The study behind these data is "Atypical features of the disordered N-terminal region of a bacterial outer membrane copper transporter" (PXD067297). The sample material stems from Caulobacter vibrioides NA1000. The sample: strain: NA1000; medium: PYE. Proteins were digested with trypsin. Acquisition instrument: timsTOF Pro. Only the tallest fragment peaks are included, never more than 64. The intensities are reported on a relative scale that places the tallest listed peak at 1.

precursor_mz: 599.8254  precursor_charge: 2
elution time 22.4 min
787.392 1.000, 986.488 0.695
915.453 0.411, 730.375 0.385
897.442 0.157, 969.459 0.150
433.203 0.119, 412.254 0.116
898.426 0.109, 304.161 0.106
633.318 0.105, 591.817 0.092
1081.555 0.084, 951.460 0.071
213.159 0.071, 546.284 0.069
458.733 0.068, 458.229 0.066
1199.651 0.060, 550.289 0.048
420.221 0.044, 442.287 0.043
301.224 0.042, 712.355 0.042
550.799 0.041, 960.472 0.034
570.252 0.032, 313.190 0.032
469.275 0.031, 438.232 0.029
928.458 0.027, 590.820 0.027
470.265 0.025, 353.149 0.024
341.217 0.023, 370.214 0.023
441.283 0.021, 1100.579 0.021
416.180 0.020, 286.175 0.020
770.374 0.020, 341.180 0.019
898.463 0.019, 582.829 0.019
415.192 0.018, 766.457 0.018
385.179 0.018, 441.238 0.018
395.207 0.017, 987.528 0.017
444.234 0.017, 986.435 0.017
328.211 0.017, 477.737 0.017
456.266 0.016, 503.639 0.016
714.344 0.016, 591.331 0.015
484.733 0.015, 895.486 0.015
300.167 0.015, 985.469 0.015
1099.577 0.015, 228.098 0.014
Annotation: y(2) = 304.161, y(3) = 433.203, y(4) = 546.284, y(5) = 633.318, y(6) = 730.375, y(7) = 787.392, y(8) = 915.453, y(8)++ = 458.229, y(9) = 986.488, y(10) = 1099.577, y(10)++ = 550.289, b(2) = 213.159, b(4) = 412.254, b(5) = 469.275, b(9) = 895.486, y(3)-H2O = 415.192, y(3)-NH3 = 416.180, y(6)-H2O = 712.355, y(7)-NH3 = 770.374, y(8)-H2O = 897.442, y(8)-NH3 = 898.426, y(9)-NH3 = 969.459, y(10)-H2O = 1081.555, a(5) = 441.283, precursor-H2O++ = 590.820, y(8)++ isotope = 458.733
Top hit: VLAQGPSIEER (almost certain)
Modified residues: none
Calculated monoisotopic mass: 1197.6354 Da
Precursor mass error: +0.7 ppm
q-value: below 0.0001
Species: Caulobacter vibrioides
Order not fixed by the main ion series: E10-R11